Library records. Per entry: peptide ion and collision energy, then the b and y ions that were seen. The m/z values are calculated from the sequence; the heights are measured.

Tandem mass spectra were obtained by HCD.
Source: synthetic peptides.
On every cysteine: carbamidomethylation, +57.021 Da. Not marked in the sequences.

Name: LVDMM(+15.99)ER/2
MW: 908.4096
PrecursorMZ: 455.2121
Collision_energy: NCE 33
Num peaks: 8
175.119 29 y1
213.160 17 b2
304.162 4 y2
328.187 4 b3
451.197 7 y3
582.237 24 y4
697.264 100 y5
796.333 26 y6

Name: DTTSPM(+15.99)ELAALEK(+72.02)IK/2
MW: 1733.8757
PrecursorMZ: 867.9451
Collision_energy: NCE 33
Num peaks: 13
147.113 72 y1
217.082 45 b2
260.197 16 y2
460.313 23 y3
589.356 33 y4
649.250 12 b6
665.868 100 y11^2
702.440 28 y5
773.477 39 y6
844.514 96 y7
957.598 31 y8
1086.641 44 y9
1330.729 44 y11

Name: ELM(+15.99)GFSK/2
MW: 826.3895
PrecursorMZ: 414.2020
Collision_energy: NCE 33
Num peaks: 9
147.113 65 y1
234.145 100 y2
243.134 4 b2
293.139 2 y5^2
349.681 3 y6^2
381.213 19 y3
438.235 99 y4
585.270 48 y5
698.354 4 y6

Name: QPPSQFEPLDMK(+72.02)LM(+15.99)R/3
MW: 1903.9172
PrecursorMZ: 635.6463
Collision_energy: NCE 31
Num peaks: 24
175.119 22 y1
226.119 1 b2
318.181 2 y4^2
322.154 4 y2
323.171 1 b3
410.203 1 b4
435.238 9 y3
497.757 1 y7^2
538.262 5 b5
546.283 8 y8^2
635.354 100 y4
684.339 1 y10^2
685.330 3 b6
766.395 5 y5
791.884 1 y12^2
814.373 11 b7
881.422 14 y6
911.426 1 b8
994.506 2 y7
1024.510 1 b9
1091.559 6 y8
1220.601 1 y9
1270.577 1 b11
1470.693 1 b12

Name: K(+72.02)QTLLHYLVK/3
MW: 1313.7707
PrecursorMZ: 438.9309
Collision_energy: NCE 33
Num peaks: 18
147.113 100 y1
246.181 59 y2
329.182 47 b2
330.197 23 y5^2
359.265 19 y3
386.739 11 y6^2
397.232 65 b6^2
430.230 33 b3
443.281 5 y7^2
478.764 15 b7^2
493.805 6 y8^2
522.329 54 y4
543.314 16 b4
656.398 21 b5
659.388 43 y5
772.472 30 y6
793.457 29 b6
885.556 8 y7